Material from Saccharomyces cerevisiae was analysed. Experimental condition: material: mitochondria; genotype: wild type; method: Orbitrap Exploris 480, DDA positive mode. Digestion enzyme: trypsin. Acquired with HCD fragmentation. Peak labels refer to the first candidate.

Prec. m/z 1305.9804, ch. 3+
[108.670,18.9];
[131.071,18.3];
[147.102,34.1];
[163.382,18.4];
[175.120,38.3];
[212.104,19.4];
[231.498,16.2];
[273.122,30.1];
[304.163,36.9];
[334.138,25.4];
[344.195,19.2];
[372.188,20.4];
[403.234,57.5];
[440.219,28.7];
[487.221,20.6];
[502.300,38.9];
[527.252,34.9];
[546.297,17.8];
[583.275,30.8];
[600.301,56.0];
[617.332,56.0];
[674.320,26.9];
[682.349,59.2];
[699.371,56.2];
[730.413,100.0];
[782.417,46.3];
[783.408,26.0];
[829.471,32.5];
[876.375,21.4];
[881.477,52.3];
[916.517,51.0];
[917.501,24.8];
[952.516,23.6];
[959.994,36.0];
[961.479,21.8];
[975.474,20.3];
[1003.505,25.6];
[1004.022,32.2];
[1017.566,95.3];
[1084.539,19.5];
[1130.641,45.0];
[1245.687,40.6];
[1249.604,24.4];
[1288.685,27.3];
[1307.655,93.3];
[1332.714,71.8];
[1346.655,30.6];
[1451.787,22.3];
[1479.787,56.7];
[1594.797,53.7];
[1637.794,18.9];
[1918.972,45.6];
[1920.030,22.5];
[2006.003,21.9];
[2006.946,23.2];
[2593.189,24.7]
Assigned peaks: y1+ at 175.120, PN internal at 212.104, b3+ at 273.122, y2+ at 304.163, a4+ at 344.195, b4+ at 372.188, y3+ at 403.234, PNLD internal at 440.219, b5+ at 487.221, y4+ at 502.300, b6-NH3+ at 583.275, b6+ at 600.301, y5+ at 617.332, PNLDFS internal at 674.320, b7-NH3+ at 682.349, b7+ at 699.371, y6+ at 730.413, b8-H2O+ at 782.417, y7+ at 829.471, b9-H2O+ at 881.477, y8+ at 916.517, b10-H2O+ at 952.516, y17++ at 959.994, y18++ at 1003.505, y9+ at 1017.566, b11-NH3+ at 1084.539, y10+ at 1130.641, y11+ at 1245.687, y12+ at 1332.714, y13+ at 1479.787, y14+ at 1594.797, y17+ at 1918.972, y18+ at 2006.003
Match: TGNVDLVTVAMNM(ox)YTQGVSPNLDFSDLTSVLDVVER (confidence 0.65); alternatively TGNVDLVTVAM(ox)NMYTQGVSPNLDFSDLTSVLDVVER (confidence 0.35)
Organism: Saccharomyces cerevisiae
Observed mass: 3914.919 Da